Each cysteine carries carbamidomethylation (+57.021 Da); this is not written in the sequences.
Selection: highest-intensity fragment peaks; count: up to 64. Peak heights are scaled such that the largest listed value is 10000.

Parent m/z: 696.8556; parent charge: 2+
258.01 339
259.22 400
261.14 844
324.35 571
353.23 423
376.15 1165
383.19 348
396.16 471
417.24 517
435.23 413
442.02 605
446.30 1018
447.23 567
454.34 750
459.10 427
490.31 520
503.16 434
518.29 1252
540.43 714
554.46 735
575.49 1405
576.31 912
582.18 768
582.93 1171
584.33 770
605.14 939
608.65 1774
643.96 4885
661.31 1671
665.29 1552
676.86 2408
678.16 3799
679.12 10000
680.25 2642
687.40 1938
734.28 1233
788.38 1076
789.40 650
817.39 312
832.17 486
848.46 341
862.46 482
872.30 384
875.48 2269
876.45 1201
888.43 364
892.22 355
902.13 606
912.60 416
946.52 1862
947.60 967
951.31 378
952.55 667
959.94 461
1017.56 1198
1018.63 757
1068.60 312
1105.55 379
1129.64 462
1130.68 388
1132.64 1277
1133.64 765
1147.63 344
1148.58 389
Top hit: M[Oxidation]LDAASS[Formyl]QVSIVK
Confidence: fairly high
Elemental formula: C58H101N15O22S
Precursor error: +0.0 ppm
Explained intensity: 28%
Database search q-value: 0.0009
Protein match: Transcription regulatory protein SNF12 (SNF12, P53628)
Location: 368-380
Species: Saccharomyces cerevisiae
Labelled peaks:
258.01 339 <?>
259.22 400 <?>
261.14 844 <b2>
324.35 571 <?>
353.23 423 <?>
376.15 1165 <b3>
383.19 348 <?>
396.16 471 <?>
417.24 517 <?>
435.23 413 <?>
442.02 605 <?>
446.30 1018 <y4>
447.23 567 <b4>
454.34 750 <?>
459.10 427 <?>
490.31 520 <a5>
503.16 434 <?>
518.29 1252 <b5>
540.43 714 <?>
554.46 735 <?>
575.49 1405 <?>
576.31 912 <?>
582.18 768 <?>
582.93 1171 <?>
584.33 770 <?>
605.14 939 <b6>
608.65 1774 <?>
643.96 4885 <?>
661.31 1671 <?>
665.29 1552 <?>
676.86 2408 <?>
678.16 3799 <?>
679.12 10000 <?>
680.25 2642 <?>
687.40 1938 <?>
734.28 1233 <?>
788.38 1076 <y7>
789.40 650 <y7 M+1>
817.39 312 <?>
832.17 486 <?>
848.46 341 <b8>
862.46 482 <?>
872.30 384 <?>
875.48 2269 <y8>
876.45 1201 <y8 M+1>
888.43 364 <?>
892.22 355 <?>
902.13 606 <?>
912.60 416 <?>
946.52 1862 <y9>
947.60 967 <y9 M+1>
951.31 378 <?>
952.55 667 <?>
959.94 461 <?>
1017.56 1198 <y10>
1018.63 757 <y10 M+1>
1068.60 312 <?>
1105.55 379 <?>
1129.64 462 <b11-H2O>
1130.68 388 <b11-H2O M+1>
1132.64 1277 <y11>
1133.64 765 <y11 M+1>
1147.63 344 <b11>
1148.58 389 <?>

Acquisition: The sample was taken from Saccharomyces cerevisiae. The study asks whether the histone H3K4 methyltransferase complex SET1C/COMPASS interacts with and methylates the SWI/SNF remodeler subunit Snf2 in vivo. GFP-tagged Snf2 was affinity-purified with GFP nanobodies from wild-type and set1 deletion yeast strains (three biological replicates each, plus untagged controls), and co-purifying proteins and modifications were identified by LC-MS/MS. Experimental condition: material: Snf2-GFP affinity purification; extract: GFP nanobody pull-down, in-gel trypsin digest. Cleavage enzyme: trypsin. Analysis was carried out on Orbitrap Fusion. Low-resolution MS/MS; allow 0.5 m/z on fragment masses.